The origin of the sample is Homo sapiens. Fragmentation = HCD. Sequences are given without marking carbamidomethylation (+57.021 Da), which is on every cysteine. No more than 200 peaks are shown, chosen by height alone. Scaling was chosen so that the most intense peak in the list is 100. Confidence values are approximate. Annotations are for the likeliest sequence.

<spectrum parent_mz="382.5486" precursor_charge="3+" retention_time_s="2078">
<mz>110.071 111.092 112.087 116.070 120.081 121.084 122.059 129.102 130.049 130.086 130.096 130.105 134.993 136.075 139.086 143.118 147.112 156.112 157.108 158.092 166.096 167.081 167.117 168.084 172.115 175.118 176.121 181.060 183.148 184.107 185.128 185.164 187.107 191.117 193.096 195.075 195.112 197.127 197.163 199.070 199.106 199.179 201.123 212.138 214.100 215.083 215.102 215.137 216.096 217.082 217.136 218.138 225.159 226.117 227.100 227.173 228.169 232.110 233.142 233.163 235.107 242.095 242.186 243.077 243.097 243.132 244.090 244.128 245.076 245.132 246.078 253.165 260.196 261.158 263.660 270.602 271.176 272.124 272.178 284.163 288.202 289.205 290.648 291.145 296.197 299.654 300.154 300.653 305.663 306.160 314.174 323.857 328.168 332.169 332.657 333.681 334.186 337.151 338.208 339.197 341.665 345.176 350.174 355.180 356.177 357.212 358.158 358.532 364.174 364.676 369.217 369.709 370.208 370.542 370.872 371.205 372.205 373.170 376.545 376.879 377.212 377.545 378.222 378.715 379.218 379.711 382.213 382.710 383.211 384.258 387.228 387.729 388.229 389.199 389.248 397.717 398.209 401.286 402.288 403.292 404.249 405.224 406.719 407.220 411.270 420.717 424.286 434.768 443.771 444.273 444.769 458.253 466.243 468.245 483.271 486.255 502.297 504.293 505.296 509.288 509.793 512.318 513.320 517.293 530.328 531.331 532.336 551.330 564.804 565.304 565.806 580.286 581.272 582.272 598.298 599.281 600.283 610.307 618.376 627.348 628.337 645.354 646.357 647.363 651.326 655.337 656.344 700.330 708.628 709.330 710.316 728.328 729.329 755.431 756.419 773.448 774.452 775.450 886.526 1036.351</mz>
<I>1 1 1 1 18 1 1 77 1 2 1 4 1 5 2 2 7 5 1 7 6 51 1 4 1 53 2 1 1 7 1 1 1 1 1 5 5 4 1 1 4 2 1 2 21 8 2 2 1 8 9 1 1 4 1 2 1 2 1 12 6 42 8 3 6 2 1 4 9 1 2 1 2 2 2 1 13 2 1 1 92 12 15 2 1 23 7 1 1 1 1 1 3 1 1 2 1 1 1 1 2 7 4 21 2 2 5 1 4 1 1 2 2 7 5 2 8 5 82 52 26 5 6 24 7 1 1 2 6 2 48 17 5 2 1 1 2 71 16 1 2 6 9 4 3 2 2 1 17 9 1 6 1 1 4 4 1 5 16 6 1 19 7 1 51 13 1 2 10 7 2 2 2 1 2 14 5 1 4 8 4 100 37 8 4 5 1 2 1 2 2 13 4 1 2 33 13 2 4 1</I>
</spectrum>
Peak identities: y1 = 175.12, y2 = 288.20, y3 = 401.29, y4 = 530.33, y5 = 645.35, y6 = 773.45, y6(2+) = 387.23, y7 = 886.53, y7(2+) = 443.77, y8(2+) = 509.29, y1-H2O = 157.11, y1-NH3 = 158.09, y2-NH3 = 271.18, y3-NH3 = 384.26, y4-H2O = 512.32, y5-H2O = 627.35, y5-H2O(2+) = 314.17, y6-H2O = 755.43, y6-NH3 = 756.42, y6-H2O(2+) = 378.22, y6-NH3(2+) = 378.72, y7-H2O(2+) = 434.77, b2-H2O = 242.10, b2-NH3 = 243.08, b3-H2O = 355.18, b4-H2O = 483.27, b5-H2O = 598.30, b5-NH3 = 599.28, b5-H2O(2+) = 299.65, b6-NH3 = 728.33, b6-H2O(2+) = 364.17, b7-H2O(2+) = 420.72, a2 = 232.11, precursor-H2O(3+) = 376.55, internal LL-CO = 199.18, internal EL-CO = 215.14, internal DE-CO = 217.08, internal MI-CO = 217.14, internal LL = 227.17, internal IK = 242.19, internal EL = 243.13, internal KD = 244.13, internal DE = 245.08, internal MI = 245.13, internal IKD = 357.21, internal DEL = 358.16, internal KDE = 373.17, internal IKDE = 486.26, Imm-R-NH3 = 112.09, y1 iso1 = 176.12, internal MI-CO iso1 = 218.14, b2-H2O iso1 = 243.10, internal DE iso1 = 246.08, y2-NH3 iso1 = 272.18, y2 iso1 = 289.21, b5-H2O(2+) iso1 = 300.15, b5-H2O(2+) iso2 = 300.65, b6-H2O(2+) iso1 = 364.68, precursor-H2O(3+) iso1 = 376.88, precursor-H2O(3+) iso2 = 377.21, precursor-H2O(3+) iso3 = 377.55, y6-NH3(2+) iso1 = 379.22, y6(2+) iso1 = 387.73, y6(2+) iso2 = 388.23, y3 iso1 = 402.29, y3 iso2 = 403.29, y7(2+) iso1 = 444.27, y8(2+) iso1 = 509.79, y4-H2O iso1 = 513.32, y4 iso1 = 531.33, y4 iso2 = 532.34, b5-NH3 iso1 = 600.28, y5 iso1 = 646.36, y5 iso2 = 647.36, b6-NH3 iso1 = 729.33, y6 iso1 = 774.45, y6 iso2 = 775.45
Candidates, best first:
  QMIKDELLR - 99%
PTMs: none
Chemical formula: C49H88N14O15S
Calculated mass: 1144.6274 Da
Mass error: -3.0 ppm
Intensity explained: 69%
Bonds covered: 8 of 8
Source protein: 5'-nucleotidase (NT5E, P21589)
Position in protein: 509-517
Precursor neutral mass: 1144.624 Da